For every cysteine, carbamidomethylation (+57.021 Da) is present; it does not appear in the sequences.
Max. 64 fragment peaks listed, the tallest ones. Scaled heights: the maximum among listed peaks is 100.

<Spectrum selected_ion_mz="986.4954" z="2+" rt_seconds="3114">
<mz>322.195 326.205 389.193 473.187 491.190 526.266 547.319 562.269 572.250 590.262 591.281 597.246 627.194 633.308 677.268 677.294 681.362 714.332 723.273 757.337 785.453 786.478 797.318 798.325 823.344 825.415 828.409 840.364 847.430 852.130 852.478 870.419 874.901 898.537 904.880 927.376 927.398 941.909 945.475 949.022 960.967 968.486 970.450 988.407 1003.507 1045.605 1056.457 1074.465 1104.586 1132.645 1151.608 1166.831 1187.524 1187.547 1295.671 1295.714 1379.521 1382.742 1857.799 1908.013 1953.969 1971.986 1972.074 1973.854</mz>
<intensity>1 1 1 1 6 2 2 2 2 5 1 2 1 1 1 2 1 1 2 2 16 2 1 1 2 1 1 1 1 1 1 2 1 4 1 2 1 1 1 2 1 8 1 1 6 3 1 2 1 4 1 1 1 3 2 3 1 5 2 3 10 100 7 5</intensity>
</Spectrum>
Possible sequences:
1. M[Oxidation]AGSGAVSYSFLPAESIIR	90%
Formula: C87H138N22O28S; Monoisotopic mass: 1970.9772 Da; Mass error: -0.5 ppm; Cleavages seen: 7 of 18; Neutral mass: 1970.976 Da; Stretches of unproven order: M1-A6, P13-R19
Fragment ions: 1971.99 [precursor], 785.45 [y7], 491.19 [b6], 590.26 [b7], 1382.74 [y12], 1132.65 [y10], 898.54 [y8], 1045.61 [y9], 1295.71 [y11], 1187.55 [b12], 572.25 [b7-H2O], 677.29 [b8], 1074.47 [b11], 526.27 [b7-CH4SO], 562.27 [a7], 1056.46 [b11-H2O], 840.36 [b9], 927.40 [b10], 473.19 [b6-H2O]

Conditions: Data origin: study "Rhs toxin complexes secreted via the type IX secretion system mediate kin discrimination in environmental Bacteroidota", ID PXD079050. Derived from Chryseobacterium nematophagum. The sample was digested using trypsin. The mass spectrometer used for acquisition was timsTOF HT.